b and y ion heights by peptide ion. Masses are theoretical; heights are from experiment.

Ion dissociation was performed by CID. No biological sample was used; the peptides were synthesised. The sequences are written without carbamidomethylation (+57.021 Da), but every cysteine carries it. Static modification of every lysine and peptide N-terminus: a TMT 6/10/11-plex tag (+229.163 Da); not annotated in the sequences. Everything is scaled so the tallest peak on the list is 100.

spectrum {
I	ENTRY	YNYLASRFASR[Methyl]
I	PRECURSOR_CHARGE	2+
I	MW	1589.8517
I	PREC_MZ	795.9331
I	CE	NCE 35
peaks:
mz 1402.732 intensity 100 (b10+)
mz 1315.700 intensity 24 (b9+)
mz 1244.662 intensity 14 (b8+)
mz 1198.633 intensity 32 (y10+)
mz 1097.594 intensity 49 (b7+)
mz 1084.590 intensity 27 (y9+)
mz 941.493 intensity 22 (b6+)
mz 921.526 intensity 23 (y8+)
mz 854.461 intensity 48 (b5+)
mz 808.442 intensity 14 (y7+)
mz 783.424 intensity 51 (b4+)
mz 737.405 intensity 38 (y6+)
mz 701.869 intensity 87 (b10++)
mz 670.340 intensity 47 (b3+)
mz 658.353 intensity 41 (b9++)
mz 650.373 intensity 15 (y5+)
mz 622.835 intensity 25 (b8++)
mz 599.820 intensity 20 (y10++)
mz 549.301 intensity 54 (b7++)
mz 542.799 intensity 14 (y9++)
mz 507.276 intensity 50 (b2+)
mz 494.272 intensity 46 (y4+)
mz 461.267 intensity 3 (y8++)
mz 393.234 intensity 34 (b1+)
mz 347.204 intensity 6 (y3+)
mz 276.167 intensity 27 (y2+)
}

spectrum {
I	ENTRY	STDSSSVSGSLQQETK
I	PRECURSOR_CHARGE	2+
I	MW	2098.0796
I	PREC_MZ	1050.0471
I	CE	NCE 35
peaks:
mz 1782.892 intensity 10 (y15+)
mz 1723.818 intensity 15 (b15+)
mz 1681.844 intensity 14 (y14+)
mz 1622.771 intensity 24 (b14+)
mz 1566.817 intensity 97 (y13+)
mz 1493.728 intensity 14 (b13+)
mz 1479.785 intensity 8 (y12+)
mz 1392.753 intensity 17 (y11+)
mz 1365.670 intensity 20 (b12+)
mz 1305.721 intensity 24 (y10+)
mz 1237.611 intensity 19 (b11+)
mz 1206.653 intensity 80 (y9+)
mz 1124.527 intensity 10 (b10+)
mz 1119.621 intensity 36 (y8+)
mz 1062.599 intensity 15 (y7+)
mz 1037.495 intensity 10 (b9+)
mz 980.473 intensity 29 (b8+)
mz 975.567 intensity 27 (y6+)
mz 893.441 intensity 37 (b7+)
mz 862.483 intensity 12 (y5+)
mz 794.373 intensity 27 (b6+)
mz 734.425 intensity 12 (y4+)
mz 707.341 intensity 12 (b5+)
mz 620.309 intensity 3 (b4+)
mz 606.366 intensity 22 (y3+)
mz 603.830 intensity 2 (y9++)
mz 533.277 intensity 100 (b3+)
mz 477.323 intensity 25 (y2+)
mz 418.250 intensity 3 (b2+)
mz 376.276 intensity 12 (y1+)
}

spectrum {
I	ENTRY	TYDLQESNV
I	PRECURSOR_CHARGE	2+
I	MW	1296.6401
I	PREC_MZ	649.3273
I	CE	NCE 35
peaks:
mz 1180.568 intensity 6 (b8+)
mz 1066.525 intensity 53 (b7+)
mz 979.493 intensity 76 (b6+)
mz 967.437 intensity 3 (y8+)
mz 850.451 intensity 100 (b5+)
mz 804.373 intensity 3 (y7+)
mz 722.392 intensity 53 (b4+)
mz 689.346 intensity 6 (y6+)
mz 609.308 intensity 18 (b3+)
mz 576.262 intensity 38 (y5+)
mz 494.281 intensity 12 (b2+)
mz 448.204 intensity 24 (y4+)
mz 331.218 intensity 9 (b1+)
mz 319.161 intensity 15 (y3+)
mz 232.129 intensity 12 (y2+)
}